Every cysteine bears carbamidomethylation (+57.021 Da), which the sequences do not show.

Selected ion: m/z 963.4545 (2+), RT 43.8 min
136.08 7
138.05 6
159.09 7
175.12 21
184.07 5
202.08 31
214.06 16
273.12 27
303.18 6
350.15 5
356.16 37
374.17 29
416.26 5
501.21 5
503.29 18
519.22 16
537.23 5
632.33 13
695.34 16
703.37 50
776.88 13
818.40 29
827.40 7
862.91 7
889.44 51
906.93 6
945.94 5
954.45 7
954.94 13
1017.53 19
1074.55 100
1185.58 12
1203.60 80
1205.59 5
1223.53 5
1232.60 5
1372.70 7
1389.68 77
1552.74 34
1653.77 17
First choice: NSATYWEGKADAESLQR
Posterior probability: 0.99
Alternatives: -
Modified residues: none
Formula: C82H124N24O30
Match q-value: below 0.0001
Organism: Dreissena polymorpha
Precursor neutral mass: 1924.894 Da
Order not shown by the fragments: N1-S2
Fragment matches:
175.12,y(1)
303.18,y(2)
416.26,y(3)
503.29,y(4)
632.33,y(5)
703.37,y(6)
818.40,y(7)
889.44,y(8)
1017.53,y(9)
1074.55,y(10)
1203.60,y(11)
1389.68,y(12)
695.34,y(12)++
1552.74,y(13)
776.88,y(13)++
1653.77,y(14)
827.40,y(14)++
862.91,y(15)++
202.08,b(2)
273.12,b(3)
374.17,b(4)
537.23,b(5)
1223.53,b(11)
1185.58,y(11)-H2O
184.07,b(2)-H2O
356.16,b(4)-H2O
519.22,b(5)-H2O
954.45,precursor-H2O++
954.94,precursor-NH3++
350.15,internal YW
136.08,imm(Y)
159.09,imm(W)

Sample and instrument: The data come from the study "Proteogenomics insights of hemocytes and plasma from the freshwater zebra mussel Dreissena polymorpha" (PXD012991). In terms of species, the sample is from Dreissena polymorpha. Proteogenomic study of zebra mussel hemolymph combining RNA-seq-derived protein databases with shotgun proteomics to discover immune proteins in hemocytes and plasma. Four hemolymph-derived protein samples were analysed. Digestion of the proteins employed trypsin. These spectra were measured on Q Exactive.